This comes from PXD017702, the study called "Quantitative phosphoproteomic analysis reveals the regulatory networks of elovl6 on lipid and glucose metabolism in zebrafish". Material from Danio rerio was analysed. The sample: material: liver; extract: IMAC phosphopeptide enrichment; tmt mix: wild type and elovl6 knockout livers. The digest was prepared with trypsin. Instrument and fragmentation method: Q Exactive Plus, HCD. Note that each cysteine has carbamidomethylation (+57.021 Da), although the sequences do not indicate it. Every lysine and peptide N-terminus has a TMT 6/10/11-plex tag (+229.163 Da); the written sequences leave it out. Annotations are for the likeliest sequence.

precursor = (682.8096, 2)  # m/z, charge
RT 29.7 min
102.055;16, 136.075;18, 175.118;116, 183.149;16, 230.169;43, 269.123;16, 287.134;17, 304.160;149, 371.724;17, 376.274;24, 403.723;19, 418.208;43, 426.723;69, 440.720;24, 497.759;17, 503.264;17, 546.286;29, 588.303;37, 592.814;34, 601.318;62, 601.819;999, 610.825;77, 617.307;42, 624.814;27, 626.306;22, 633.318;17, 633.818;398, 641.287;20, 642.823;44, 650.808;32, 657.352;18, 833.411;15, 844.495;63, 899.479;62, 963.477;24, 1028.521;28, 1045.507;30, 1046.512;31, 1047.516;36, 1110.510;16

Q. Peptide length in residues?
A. It contains 9 residues.

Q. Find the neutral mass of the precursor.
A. With 1.00728 as the proton mass, (m/z − 1.00728) × 2 = 1363.605 Da.

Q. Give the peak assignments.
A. y1 +R = 175.12 | y2 +E = 304.16 | y4 +LE = 546.29 | y2-NH3 = 287.13 | y7-H3PO4 = 833.41 | b7-H3PO4 = 963.48 | prec-H3PO4 2+ = 633.82 | prec-CH4SO 2+ = 650.81 | imm. E = 102.06 | cleaved tag = 230.17

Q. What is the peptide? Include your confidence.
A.
  GM[Oxidation]AFS[Phospho]LEER (confident, 99%)

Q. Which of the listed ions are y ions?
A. y1, y2 and y4.

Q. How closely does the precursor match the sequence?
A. The theoretical m/z is 682.8096, which gives an error of 0.0 ppm.

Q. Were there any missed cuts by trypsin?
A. Count: 0.

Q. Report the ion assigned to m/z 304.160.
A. The ion y2 gives the peak at m/z 304.160; it corresponds to the last 2 residues (ER), charge 1+.